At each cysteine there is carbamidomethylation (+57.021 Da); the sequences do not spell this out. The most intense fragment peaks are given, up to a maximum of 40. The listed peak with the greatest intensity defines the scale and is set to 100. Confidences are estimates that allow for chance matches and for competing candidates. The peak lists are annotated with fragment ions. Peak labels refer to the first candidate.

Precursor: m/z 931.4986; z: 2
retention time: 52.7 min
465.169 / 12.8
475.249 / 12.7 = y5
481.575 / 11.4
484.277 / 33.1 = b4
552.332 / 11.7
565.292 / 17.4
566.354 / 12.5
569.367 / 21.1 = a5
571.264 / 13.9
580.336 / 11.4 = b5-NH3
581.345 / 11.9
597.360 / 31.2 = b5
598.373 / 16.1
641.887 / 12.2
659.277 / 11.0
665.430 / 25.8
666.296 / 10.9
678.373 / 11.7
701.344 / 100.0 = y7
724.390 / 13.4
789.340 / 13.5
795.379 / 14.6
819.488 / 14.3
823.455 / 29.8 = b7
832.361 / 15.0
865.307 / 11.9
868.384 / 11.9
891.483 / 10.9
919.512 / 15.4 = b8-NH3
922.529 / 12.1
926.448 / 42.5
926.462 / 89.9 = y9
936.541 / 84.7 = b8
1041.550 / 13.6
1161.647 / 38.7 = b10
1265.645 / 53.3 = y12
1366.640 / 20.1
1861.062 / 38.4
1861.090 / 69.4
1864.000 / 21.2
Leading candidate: QLIELPELPQPESAGQL
Estimated probability: 0.90
Modified residues: none
Elemental formula: C83H136N20O28
Calculated monoisotopic mass: 1860.9833 Da
Error: -0.3 ppm
Share of listed intensity explained: 51%
Bond coverage: 6 of 16
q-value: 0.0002
Source protein: Beta-galactosidase (lacZ, P00722)
Species: Escherichia coli
Precursor neutral mass: 1860.983 Da
Peptide ends: one end was not made by the enzyme
Stretches of unproven order: Q1-E4, P6-E7, P9-Q10, P11-E12, S13-L17

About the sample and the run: The study covers Saccharomyces cerevisiae and Escherichia coli str. K-12 substr. W3110. Sample conditions: extract: newly synthesised protein eluate (amino acid-blocked streptavidin beads). Digest: trypsin. Instrument for these spectra: Bruker Daltonics timsTOF series.